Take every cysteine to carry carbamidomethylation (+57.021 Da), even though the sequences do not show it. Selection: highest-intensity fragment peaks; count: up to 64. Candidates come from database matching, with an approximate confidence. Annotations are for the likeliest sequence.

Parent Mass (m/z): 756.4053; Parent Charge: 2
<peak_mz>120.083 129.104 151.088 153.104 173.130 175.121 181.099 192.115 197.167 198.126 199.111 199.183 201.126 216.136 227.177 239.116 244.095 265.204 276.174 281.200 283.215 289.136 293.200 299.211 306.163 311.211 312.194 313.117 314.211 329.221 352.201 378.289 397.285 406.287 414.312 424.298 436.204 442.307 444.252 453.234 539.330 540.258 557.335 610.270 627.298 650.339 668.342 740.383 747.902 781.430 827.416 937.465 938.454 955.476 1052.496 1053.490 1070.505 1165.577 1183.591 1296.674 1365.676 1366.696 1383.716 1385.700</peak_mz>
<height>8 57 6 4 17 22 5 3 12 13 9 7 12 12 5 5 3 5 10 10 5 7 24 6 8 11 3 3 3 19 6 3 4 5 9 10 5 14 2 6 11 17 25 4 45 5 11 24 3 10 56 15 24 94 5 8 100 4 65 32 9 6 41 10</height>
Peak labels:
| m/z | ion |
|---|---|
| 175.121 | y1 +R |
| 306.163 | y2 +M |
| 453.234 | y3 +F |
| 627.298 | y5 +SS |
| 740.383 | y6 +I |
| 827.416 | y7 +S |
| 955.476 | y8 +Q |
| 1070.505 | y9 +D |
| 1183.591 | y10 +L |
| 1296.674 | y11 +I |
| 1383.716 | y12 +S |
| 216.136 | b2 +KS |
| 329.221 | b3 +I |
| 442.307 | b4 +L |
| 557.335 | b5 +D |
| 289.136 | y2-NH3 |
| 436.204 | y3-NH3 |
| 610.270 | y5-NH3 |
| 937.465 | y8-H2O |
| 938.454 | y8-NH3 |
| 1052.496 | y9-H2O |
| 1165.577 | y10-H2O |
| 198.126 | b2-H2O |
| 199.111 | b2-NH3 |
| 311.211 | b3-H2O |
| 312.194 | b3-NH3 |
| 424.298 | b4-H2O |
| 539.330 | b5-H2O |
| 414.312 | a4 |
| 173.130 | int. SI-CO |
| 199.183 | int. IL-CO |
| 201.126 | int. SI |
| 227.177 | int. IL |
| 244.095 | int. DQ |
| 314.211 | int. SIL |
| 120.083 | F immonium |
Potential peptides: {"KSILDQSISSFMR": "99%"}
Elemental formula: C65H110N18O21S | Mass error: +9.7 ppm | Share of listed intensity explained: 75% | Source protein: Sulfotransferase 1C2 (SULT1C2, O00338) | Position in protein: 246-258 | Species: Homo sapiens | Observed mass: 1510.796 Da

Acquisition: Taxon: Homo sapiens. The spectra were recorded with HCD fragmentation.